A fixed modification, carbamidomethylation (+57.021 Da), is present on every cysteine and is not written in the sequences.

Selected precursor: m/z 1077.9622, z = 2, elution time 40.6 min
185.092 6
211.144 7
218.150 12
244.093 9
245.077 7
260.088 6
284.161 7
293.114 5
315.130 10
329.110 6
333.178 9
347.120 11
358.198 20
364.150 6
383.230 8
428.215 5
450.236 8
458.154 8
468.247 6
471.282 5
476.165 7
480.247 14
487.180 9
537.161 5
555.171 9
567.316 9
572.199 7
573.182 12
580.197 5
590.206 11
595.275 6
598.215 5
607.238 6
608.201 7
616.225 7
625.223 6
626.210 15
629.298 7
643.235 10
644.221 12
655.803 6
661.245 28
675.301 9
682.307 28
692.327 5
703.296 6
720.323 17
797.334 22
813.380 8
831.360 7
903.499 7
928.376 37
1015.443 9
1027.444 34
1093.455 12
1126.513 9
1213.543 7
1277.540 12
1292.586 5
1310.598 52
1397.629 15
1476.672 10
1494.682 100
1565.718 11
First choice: SSGDENAPSPSVVMDSDFDAK
How sure: 0.99
Competing matches: none close
Molecular formula: C88H135N23O38S; Mass error: +1.8 ppm; Share of listed intensity explained: 72%; Backbone bonds with an ion: 16 of 20; Precursor neutral mass: 2153.910 Da; Specificity: one end was not made by the enzyme; Residues whose order the peaks leave open: S1-D4, A20-K21
Assigned peaks: y2 (218.150); y3 (333.178); y4 (480.247); y5 (595.275); y6 (682.307); y7 (797.334); y8 (928.376); y9 (1027.444); y10 (1126.513); y11 (1213.543); y12 (1310.598); y12(2+) (655.803); y13 (1397.629); y14 (1494.682); y15 (1565.718); b4 (347.120); b5 (476.165); b6 (590.206); b7 (661.245); y12-H2O (1292.586); y14-H2O (1476.672); b4-H2O (329.110); b5-H2O (458.154); b6-H2O (572.199); b6-NH3 (573.182); b7-H2O (643.235); b7-NH3 (644.221); internal PS (185.092); internal EN (244.093); internal DE (245.077); internal SGD (260.088); internal PSV (284.161); internal ENA (315.130); internal PSVV (383.230); internal PSPSV (468.247); internal PSPSVV (567.316); internal PSVVMD (629.298)

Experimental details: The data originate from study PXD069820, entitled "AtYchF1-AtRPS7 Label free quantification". The sample under study is from Arabidopsis thaliana. Recorded for this sample: material: whole seedlings; time: 11 days old. The protease used was trypsin. Fragmentation by HCD; spectra measured on Orbitrap Fusion Lumos.